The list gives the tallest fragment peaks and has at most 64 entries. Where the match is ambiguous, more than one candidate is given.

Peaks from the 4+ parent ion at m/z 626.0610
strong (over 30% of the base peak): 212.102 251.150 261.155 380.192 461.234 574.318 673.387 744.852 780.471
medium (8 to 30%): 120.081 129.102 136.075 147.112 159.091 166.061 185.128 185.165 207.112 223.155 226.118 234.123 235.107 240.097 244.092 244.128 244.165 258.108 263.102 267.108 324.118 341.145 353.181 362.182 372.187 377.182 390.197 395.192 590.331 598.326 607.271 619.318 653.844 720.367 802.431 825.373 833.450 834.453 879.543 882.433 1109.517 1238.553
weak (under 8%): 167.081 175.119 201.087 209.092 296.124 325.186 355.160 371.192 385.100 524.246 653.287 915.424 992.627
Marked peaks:
147.112	y1+
261.155	y2+
390.197	y3+
461.234	y4+
574.318	y5+
673.387	y6+
802.431	y7+
251.150	b2+
380.192	b3+
590.331	b5+
882.433	b7+
744.852	b12++
129.102	y1-H2O+
244.128	y2-NH3+
372.187	y3-H2O+
362.182	b3-H2O+
223.155	a2+
185.128	LA internal
201.087	AE internal
212.102	PN internal
235.107	FD-CO internal
244.092	NE internal
263.102	FD internal
267.108	HE internal
341.145	PNE internal
120.081	immonium F
136.075	immonium Y
Rank 1: LHEPLYEKDTFDPNEVLAENK (0.99)
Mods: none; Monoisotopic mass: 2500.2122 Da; Intensity explained: 60%; Backbone bonds with an ion: 12 of 20; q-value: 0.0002; Protein: Probable mannosyltransferase KTR4 (KTR4, P38131); Protein positions: 83-103; Measured neutral mass: 2500.215 Da; Order not shown by the fragments: L1-H2, P4-L5, Y6-E7, K8-D12, P13-N14

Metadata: Species sampled: Saccharomyces cerevisiae. Conditions of this sample: strain: BY4742 derivative; material: purified oligosaccharyltransferase complex; genotype: OST3 complex only (ost6 deletion, OST3 overexpression, OST4-1D4 tag); extract: tryptic peptides, EndoH deglycosylated. enzyme=trypsin. Spectra were acquired by HCD fragmentation; the instrument was Q Exactive.